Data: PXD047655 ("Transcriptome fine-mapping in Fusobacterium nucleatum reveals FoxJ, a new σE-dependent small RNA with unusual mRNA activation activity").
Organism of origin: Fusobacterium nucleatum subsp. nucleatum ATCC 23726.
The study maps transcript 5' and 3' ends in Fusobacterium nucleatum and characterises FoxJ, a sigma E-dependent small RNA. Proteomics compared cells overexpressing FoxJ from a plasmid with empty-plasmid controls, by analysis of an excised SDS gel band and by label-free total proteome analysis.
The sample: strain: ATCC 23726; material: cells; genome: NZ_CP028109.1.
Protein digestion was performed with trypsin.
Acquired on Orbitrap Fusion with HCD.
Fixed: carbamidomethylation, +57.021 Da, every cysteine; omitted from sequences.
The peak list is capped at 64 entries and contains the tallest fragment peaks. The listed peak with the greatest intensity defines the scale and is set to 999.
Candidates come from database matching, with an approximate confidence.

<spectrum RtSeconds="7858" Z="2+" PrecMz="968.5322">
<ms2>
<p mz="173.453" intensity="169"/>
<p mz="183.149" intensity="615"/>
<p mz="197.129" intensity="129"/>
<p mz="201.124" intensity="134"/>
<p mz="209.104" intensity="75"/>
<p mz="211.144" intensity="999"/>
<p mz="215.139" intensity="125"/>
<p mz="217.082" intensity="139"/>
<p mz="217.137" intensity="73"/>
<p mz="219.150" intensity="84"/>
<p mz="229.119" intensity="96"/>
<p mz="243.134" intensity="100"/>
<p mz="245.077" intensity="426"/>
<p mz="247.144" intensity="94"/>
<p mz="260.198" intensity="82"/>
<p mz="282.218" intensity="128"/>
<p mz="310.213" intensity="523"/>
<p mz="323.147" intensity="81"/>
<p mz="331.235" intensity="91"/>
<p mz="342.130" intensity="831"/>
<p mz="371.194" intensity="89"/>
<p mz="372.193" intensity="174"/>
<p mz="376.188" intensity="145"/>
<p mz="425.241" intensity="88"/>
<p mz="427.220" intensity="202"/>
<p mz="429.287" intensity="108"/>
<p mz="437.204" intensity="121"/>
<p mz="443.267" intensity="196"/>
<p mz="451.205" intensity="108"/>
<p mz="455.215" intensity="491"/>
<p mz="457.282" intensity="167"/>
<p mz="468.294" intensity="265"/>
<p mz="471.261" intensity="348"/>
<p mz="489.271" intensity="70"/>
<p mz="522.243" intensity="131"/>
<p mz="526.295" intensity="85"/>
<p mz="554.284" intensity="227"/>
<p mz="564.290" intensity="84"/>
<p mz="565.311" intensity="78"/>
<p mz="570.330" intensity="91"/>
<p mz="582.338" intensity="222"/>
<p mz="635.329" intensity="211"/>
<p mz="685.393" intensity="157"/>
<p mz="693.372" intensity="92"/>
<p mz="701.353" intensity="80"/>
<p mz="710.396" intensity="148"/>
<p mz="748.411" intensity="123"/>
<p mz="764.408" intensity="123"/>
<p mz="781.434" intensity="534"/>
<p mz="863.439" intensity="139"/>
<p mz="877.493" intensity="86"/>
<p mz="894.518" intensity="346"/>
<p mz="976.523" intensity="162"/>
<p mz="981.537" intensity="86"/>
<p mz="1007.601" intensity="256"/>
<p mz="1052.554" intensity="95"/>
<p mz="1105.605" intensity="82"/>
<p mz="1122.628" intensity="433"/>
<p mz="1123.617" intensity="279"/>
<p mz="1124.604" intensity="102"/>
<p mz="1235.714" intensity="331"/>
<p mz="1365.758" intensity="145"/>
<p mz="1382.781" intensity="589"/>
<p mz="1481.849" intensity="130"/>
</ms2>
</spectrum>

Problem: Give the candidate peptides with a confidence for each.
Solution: DEPLVFLDIIAQNHALK
Posterior probability: 99%

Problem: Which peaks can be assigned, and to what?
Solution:
int. PL 211.144
b3 342.130
int. PL-CO 183.149
y12 1382.781
y7 781.434
int. PLV 310.213
b4 455.215
y10 1122.628
b2 245.077
y8 894.518
y11 1235.714
y4 468.294
y9 1007.601
b5 554.284
y5 582.338
a4 427.220
int. PLVF 457.282
int. PLVFLD 685.393
y6 710.396
int. FLD 376.188
y12-NH3 1365.758
a2 217.082
int. LD-CO 201.124
y13 1481.849
y7-NH3 764.408
b4-H2O 437.204
int. AQNH 451.205
int. LD 229.119
int. VF 247.144
y6-NH3 693.372
y3 331.235
y8-NH3 877.493
int. VF-CO 219.150
y10-NH3 1105.605
y2 260.198
int. NHA 323.147
b6 701.353
y5-NH3 565.311
int. HA 209.104
int. FLDI 489.271

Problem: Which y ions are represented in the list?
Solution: y2, y3, y4, y5, y6, y7, y8, y9, y10, y11, y12 and y13.